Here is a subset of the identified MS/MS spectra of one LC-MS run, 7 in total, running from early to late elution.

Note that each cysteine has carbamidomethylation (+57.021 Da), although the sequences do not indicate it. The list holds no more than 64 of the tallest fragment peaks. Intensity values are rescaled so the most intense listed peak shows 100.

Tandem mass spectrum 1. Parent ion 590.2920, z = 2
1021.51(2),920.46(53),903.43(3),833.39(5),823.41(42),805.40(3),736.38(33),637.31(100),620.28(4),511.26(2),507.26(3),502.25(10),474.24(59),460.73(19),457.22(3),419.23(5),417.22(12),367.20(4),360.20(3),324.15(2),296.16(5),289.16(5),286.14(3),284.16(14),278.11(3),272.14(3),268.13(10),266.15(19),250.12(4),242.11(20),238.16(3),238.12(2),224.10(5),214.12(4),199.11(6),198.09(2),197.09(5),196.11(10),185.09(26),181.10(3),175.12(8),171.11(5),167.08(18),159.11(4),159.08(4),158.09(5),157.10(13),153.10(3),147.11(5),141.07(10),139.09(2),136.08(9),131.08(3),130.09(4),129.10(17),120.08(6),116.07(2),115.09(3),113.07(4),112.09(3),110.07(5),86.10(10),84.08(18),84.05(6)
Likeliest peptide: GTTPSVYGGAGGR, near certain, 99%
Precursor error: +1.2 ppm
Fragment annotation: 637.31: y7, 474.24: y6, 920.46: y10, 823.41: y9, 736.38: y8, 185.09: int(PS), 242.11: b3-H2O, 266.15: int(PSV-H2O), 460.73: y10^2, 167.08: int(PS-H2O), 284.16: int(PSV), 157.10: int(PS-CO), 417.22: y5, 141.07: b2-H2O, 268.13: int(TPS-H2O), 502.25: y11-H2O^2, 136.08: imm(Y), 175.12: y1, 199.11: int(TP), 289.16: y3, 158.09: y1-NH3, 171.11: int(TP-CO), 620.28: y7-NH3, 159.08: b2, 805.40: y9-H2O, 131.08: a2, 272.14: y3-NH3, 181.10: int(TP-H2O), 457.22: y6-NH3, 360.20: y4, 286.14: int(TPS), 112.09: imm(R-NH3), 278.11: int(YGG), 903.43: y10-NH3, 511.26: y11^2, 1021.51: y11

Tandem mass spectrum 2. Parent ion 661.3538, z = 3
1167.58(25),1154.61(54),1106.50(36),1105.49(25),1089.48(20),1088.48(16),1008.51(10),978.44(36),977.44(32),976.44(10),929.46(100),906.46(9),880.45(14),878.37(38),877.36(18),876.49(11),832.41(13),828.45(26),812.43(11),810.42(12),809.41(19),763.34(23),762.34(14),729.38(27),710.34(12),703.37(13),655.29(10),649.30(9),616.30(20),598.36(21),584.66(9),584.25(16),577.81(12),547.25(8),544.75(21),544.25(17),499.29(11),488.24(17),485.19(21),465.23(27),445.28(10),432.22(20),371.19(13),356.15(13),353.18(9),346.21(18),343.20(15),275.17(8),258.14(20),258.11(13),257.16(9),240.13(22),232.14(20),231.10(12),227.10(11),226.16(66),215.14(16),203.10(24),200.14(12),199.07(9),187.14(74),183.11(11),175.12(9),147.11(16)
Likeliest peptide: TEKEQIVPKPEEEVAQK, near certain, 99%
Precursor error: +1.4 ppm
Fragment annotation: 929.46: y8, 1154.61: y10, 729.38: b6, 465.23: y8^2, 828.45: b7, 203.10: a2, 485.19: int(PEEE), 258.14: y2-NH3, 616.30: b5, 346.21: y3, 488.24: b4, 147.11: y1, 832.41: y7, 371.19: int(EQI), 703.37: y6, 356.15: int(PEE), 710.34: int(PKPEEE), 577.81: y10^2, 231.10: b2, 876.49: y15^2, 812.43: y14^2, 445.28: y4, 353.18: int(EQI-H2O), 584.66: y15^3, 257.16: y2-H2O, 275.17: y2

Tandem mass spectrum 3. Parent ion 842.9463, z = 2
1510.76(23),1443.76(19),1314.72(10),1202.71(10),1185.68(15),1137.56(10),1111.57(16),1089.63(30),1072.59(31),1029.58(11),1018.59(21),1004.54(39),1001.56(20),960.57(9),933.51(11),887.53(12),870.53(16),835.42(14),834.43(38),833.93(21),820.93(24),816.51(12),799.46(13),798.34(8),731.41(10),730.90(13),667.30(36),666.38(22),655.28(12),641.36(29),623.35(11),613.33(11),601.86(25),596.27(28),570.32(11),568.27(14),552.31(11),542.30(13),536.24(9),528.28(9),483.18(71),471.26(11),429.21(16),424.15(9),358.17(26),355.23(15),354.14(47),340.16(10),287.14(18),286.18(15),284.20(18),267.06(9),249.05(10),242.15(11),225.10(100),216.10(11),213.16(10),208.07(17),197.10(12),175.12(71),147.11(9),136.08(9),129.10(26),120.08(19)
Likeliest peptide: SHEEIAMATVTALRR, near certain, 99%
Precursor error: +3.2 ppm
Fragment annotation: 225.10: b2, 483.18: b4, 175.12: y1, 354.14: b3, 834.43: prec-NH3^2, 667.30: b6, 1072.59: y10-NH3, 1089.63: y10, 596.27: b5, 601.86: y11^2, 1510.76: b14, 666.38: y12^2, 1018.59: y9, 833.93: prec-H2O^2, 1001.56: y9-NH3, 1443.76: y13-NH3, 870.53: y8-NH3, 1185.68: y11-NH3, 568.27: a5, 730.90: y13^2, 816.51: y7, 197.10: a2, 887.53: y8, 1202.71: y11, 1314.72: y12-NH3, 798.34: b7

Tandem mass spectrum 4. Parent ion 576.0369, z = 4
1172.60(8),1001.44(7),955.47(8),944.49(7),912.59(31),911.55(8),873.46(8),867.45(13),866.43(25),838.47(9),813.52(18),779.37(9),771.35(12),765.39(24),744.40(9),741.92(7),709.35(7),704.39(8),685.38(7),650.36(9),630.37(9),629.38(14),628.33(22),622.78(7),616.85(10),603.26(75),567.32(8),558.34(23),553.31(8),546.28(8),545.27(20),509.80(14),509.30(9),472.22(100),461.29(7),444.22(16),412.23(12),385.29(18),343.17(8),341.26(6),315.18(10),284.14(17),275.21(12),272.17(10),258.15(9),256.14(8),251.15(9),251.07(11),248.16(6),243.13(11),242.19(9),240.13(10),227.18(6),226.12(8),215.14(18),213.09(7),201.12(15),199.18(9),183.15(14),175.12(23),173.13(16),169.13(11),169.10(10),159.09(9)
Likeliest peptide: RDAEMPATEKDLAEDAPWKK, near certain, 99%
Precursor error: +3.4 ppm
Fragment annotation: 472.22: b4, 603.26: b5, 558.34: y4, 444.22: a4, 629.38: y5, 275.21: y2, 771.35: b7, 412.23: int(PWK), 315.18: a3, 744.40: y6, 779.37: b14^2, 159.09: imm(W), 1172.60: y10, 343.17: b3, 873.46: y7, 461.29: y3, 944.49: y8, 622.78: b11^2, 1001.44: b9

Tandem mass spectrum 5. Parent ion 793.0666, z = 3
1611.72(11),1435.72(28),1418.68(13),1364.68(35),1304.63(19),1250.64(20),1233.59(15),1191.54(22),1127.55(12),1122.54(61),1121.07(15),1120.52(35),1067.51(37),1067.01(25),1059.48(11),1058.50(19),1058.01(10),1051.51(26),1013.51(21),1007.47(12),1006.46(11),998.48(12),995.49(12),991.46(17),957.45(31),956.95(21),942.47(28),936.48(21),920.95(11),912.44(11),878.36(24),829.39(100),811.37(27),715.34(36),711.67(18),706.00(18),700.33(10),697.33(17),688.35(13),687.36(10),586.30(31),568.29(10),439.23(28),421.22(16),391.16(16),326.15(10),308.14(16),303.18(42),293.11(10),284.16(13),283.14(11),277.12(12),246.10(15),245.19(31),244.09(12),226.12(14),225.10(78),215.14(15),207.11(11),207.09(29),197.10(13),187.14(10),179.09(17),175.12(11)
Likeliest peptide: HSTIFENLANKADRDQYELL, near certain, 99%
Precursor error: +2.9 ppm
Fragment annotation: 829.39: b7, 225.10: b2, 1122.54: y9, 1067.51: b18^2+i, 715.34: b6, 1364.68: y11, 245.19: y2, 586.30: b5, 207.09: b2-H2O, 942.47: b8, 439.23: b4, 1435.72: y12, 811.37: b7-H2O, 1051.51: y8, 1067.01: b18^2, 936.48: y7, 1013.51: b9, 1250.64: y10, 1058.50: b18-H2O^2+i, 697.33: b6-H2O, 421.22: b4-H2O, 308.14: b3-H2O, 391.16: int(FEN), 215.14: int(TI), 197.10: a2, 1418.68: y12-NH3, 244.09: int(EN), 995.49: b9-H2O, 1127.55: b10, 277.12: int(FE), 920.95: b16^2, 912.44: b16-NH3^2, 293.11: int(YE), 187.14: int(TI-CO), 1058.01: b18-H2O^2, 326.15: b3, 568.29: b5-H2O

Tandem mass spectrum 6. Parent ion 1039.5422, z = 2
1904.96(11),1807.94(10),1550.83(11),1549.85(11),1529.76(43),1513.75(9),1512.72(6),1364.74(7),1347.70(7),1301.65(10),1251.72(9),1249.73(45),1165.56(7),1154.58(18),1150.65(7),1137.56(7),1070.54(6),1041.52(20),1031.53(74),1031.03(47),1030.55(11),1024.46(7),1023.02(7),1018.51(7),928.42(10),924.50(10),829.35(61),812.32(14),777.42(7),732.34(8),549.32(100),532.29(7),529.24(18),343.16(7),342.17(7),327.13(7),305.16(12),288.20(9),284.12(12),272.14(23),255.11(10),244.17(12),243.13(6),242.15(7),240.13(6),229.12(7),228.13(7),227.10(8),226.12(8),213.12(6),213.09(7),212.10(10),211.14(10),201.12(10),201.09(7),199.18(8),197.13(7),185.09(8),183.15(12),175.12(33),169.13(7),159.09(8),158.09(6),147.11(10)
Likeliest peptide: RDQEGQDVLLFIDNIFR, near certain, 99%
Precursor error: +5.1 ppm
Fragment annotation: 549.32: y4, 1031.53: prec-NH3^2+i, 829.35: b7, 1031.03: prec-NH3^2, 1249.73: y10, 1529.76: b13, 175.12: y1, 272.14: b2, 1154.58: b10, 529.24: b4, 812.32: b7-NH3, 305.16: y2-NH3, 1904.96: y16-NH3, 1549.85: y13, 201.12: int(ID-CO), 1301.65: b11, 924.50: y7, 255.11: b2-NH3, 928.42: b8, 229.12: int(ID), 532.29: y4-NH3, 777.42: y6, 228.13: int(NI), 1137.56: b10-NH3, 343.16: int(QDV), 1024.46: b9-NH3, 158.09: y1-NH3

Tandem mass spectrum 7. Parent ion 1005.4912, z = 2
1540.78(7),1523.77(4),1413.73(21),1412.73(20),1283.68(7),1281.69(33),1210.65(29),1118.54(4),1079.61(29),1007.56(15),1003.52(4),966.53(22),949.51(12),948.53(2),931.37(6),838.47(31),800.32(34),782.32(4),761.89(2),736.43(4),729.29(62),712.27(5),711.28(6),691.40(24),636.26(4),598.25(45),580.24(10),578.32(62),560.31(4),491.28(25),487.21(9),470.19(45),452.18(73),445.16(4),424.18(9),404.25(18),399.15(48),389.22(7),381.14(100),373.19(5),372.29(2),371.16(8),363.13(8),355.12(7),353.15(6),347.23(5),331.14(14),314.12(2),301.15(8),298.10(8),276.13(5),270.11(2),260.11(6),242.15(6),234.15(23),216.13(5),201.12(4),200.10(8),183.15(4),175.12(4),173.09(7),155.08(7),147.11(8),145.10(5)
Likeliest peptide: [Gln->pyro-Glu]-QDATAQMAMLQFISSGLSK, near certain, 99%
Precursor error: +4.0 ppm
Fragment annotation: 381.14: b4-H2O, 452.18: b5-H2O, 729.29: b7, 578.32: y6, 399.15: b4, 470.19: b5, 598.25: b6, 800.32: b8, 1281.69: y12, 838.47: y8, 1210.65: y11, 1079.61: y10, 491.28: y5, 691.40: y7, 234.15: y2, 966.53: y9, 1413.73: y13+i, 1412.73: y13, 404.25: y4, 331.14: int(AQM), 949.51: y9-NH3, 580.24: b6-H2O, 147.11: y1, 371.16: a4, 301.15: int(TAQ), 200.10: int(AQ), 298.10: b3, 389.22: int(LQF), 155.08: int(AT-H2O), 1540.78: y14, 173.09: int(AT), 242.15: int(LQ), 260.11: int(QM), 711.28: b7-H2O, 931.37: b9, 145.10: int(AT-CO), 712.27: b7-NH3, 276.13: int(QF), 347.23: y3, 373.19: int(MLQ), 216.13: y2-H2O, 1523.77: y14-NH3, 782.32: b8-H2O, 560.31: y6-H2O, 201.12: int(IS), 761.89: y14-H2O^2, 270.11: a3

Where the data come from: Source organism: Homo sapiens. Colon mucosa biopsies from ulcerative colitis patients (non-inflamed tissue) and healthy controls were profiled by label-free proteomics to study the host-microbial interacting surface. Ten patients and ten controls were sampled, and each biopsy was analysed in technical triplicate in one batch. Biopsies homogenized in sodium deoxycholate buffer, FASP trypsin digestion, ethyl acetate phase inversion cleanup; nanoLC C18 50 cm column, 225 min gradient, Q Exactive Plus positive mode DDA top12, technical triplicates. Conditions of this sample: material: colon mucosa biopsy (sigmoid); clinical group: ulcerative colitis (non-inflamed tissue); method: nanoLC C18, Q Exactive Plus, positive DDA, label-free. These are HCD spectra.